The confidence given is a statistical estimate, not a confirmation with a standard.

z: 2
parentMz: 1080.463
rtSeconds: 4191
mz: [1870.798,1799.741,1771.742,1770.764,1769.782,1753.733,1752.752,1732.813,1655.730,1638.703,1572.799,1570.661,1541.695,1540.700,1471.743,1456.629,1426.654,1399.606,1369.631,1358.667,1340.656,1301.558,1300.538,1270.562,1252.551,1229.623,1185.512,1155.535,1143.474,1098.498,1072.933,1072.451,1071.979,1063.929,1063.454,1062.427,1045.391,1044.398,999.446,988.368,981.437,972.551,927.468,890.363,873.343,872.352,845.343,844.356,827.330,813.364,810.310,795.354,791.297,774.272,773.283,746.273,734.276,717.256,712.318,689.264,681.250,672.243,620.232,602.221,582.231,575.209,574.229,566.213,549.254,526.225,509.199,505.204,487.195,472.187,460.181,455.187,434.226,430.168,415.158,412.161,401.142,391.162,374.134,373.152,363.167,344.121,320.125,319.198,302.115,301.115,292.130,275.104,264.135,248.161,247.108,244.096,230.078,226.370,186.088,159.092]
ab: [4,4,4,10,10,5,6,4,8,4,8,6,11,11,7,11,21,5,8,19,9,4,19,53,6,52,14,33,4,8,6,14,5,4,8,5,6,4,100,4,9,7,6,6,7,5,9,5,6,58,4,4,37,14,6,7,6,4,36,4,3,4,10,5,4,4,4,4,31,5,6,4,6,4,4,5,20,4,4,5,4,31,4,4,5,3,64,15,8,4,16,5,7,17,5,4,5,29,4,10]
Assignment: [+27.9949]-QYANDNGVDGVWTYDDATK (0.75)
Observed mass: 2158.911 Da
Peaks accounted for:
  159.092 immonium W
  186.088 internal AN
  230.078 internal ND
  248.161 y2
  292.130 a2
  301.115 internal AND
  302.115 b2-H2O
  319.198 y3
  320.125 b2
  344.121 internal NDN
  363.167 a3
  373.152 b3-H2O
  374.134 b3-NH3
  391.162 b3
  401.142 internal NDNG
  415.158 internal ANDN
  434.226 y4
  487.195 b4-H2O
  505.204 b4
  549.254 y5
  602.221 b5-H2O
  620.232 b5
  712.318 y6
  717.256 b6-NH3
  734.276 b6
  773.283 b7-H2O
  774.272 b7-NH3
  791.297 b7
  795.354 y7-H2O
  813.364 y7
  872.352 b8-H2O
  873.343 b8-NH3
  890.363 b8
  981.437 y8-H2O
  988.368 b9-NH3
  999.446 y8
  1044.398 b10-H2O
  1045.391 b10-NH3
  1143.474 b11-H2O
  1155.535 y10
  1252.551 y11-H2O
  1270.562 y11
  1369.631 y12
  1426.654 y13
  1540.700 y14
  1541.695 y14 13C
  1638.703 y15-NH3
  1655.730 y15
  1752.752 y16-NH3

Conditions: Organism of origin: Homo sapiens. Sample conditions: strain: MCF7; material: cells; extract: pan-14-3-3 immunoprecipitation. enzyme=trypsin. The spectra come from Orbitrap Exploris 480, and fragmentation was by HCD.